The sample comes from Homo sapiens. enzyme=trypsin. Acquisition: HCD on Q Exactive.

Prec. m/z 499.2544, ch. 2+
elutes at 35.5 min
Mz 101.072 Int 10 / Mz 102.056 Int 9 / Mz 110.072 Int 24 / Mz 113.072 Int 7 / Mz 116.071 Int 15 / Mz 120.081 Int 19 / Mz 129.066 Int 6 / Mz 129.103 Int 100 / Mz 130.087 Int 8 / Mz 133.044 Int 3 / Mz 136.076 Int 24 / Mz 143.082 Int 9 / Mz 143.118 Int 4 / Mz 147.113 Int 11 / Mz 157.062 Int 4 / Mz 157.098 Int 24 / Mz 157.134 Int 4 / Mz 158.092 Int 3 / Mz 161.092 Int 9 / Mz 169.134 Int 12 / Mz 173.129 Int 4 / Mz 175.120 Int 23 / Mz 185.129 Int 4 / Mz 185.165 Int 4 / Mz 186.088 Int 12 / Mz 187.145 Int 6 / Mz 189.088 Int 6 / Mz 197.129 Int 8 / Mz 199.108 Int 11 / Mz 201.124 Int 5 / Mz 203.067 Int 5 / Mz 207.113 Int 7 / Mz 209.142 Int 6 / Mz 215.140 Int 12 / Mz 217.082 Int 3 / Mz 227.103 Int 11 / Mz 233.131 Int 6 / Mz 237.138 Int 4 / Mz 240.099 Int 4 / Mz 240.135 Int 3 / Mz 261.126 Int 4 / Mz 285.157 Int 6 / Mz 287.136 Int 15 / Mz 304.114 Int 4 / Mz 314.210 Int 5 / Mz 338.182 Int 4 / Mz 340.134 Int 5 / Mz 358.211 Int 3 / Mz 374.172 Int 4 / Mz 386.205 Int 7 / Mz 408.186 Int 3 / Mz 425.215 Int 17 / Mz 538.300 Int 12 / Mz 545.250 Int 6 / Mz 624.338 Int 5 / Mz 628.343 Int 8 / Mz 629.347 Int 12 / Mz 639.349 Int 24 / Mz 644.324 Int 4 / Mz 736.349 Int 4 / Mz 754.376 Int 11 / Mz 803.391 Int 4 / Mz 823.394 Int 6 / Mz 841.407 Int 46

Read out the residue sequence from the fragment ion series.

The precursor at m/z 499.2544, charge 2+, has a neutral mass of 996.494 Da.

y ladder (C-terminus first), start = water + proton (19.018):
y1 175.120: +156.102 = R
y2 338.182: +163.062 = Y
y3 425.215: +87.033 = S
y4 538.300: +113.085 = L/I
y5 639.349: +101.049 = T
y6 754.376: +115.027 = D
y7 841.407: +87.031 = S
MH+ exceeds the last y ion by 156.09, corresponding to perhaps R, or G + V (order unknown)

From the N-terminus, the b series, with one proton (1.007) as its origin:
b(n) 157.098: +156.091 = perhaps R, or G + V (order unknown)
b(n) 823.394: +666.296 = a gap that this step does not resolve
Taking water and the last b ion from MH+ leaves 156.10 = R

Combined: [156.091 Da]SDTLSYR. These steps give only the mass of each gap. Leu and Ile weigh the same, so both are written L.

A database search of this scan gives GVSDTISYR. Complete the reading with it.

156.091 Da is GV, whose residues add up to 156.090.
The whole peptide comes to 996.488 Da, against 996.494 measured.

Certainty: 99%
Peak assignments: a(2) 129.103 | y(7) 841.407 | imm Y 136.076 | b(2) 157.098 | y(5) 639.349 | y(1) 175.120 | y(3) 425.215 | y(4) 538.300 | int TI 215.140 | y(6) 754.376 | int TI-H2O 197.129 | int TI-CO 187.145 | int DT-CO 189.088 | b(8) 823.394 | int IS 201.124 | int SD 203.067 | int IS-CO 173.129 | int SDT 304.114 | y(2) 338.182 | int DT 217.082 | y(1)-NH3 158.092 | y(3)-NH3 408.186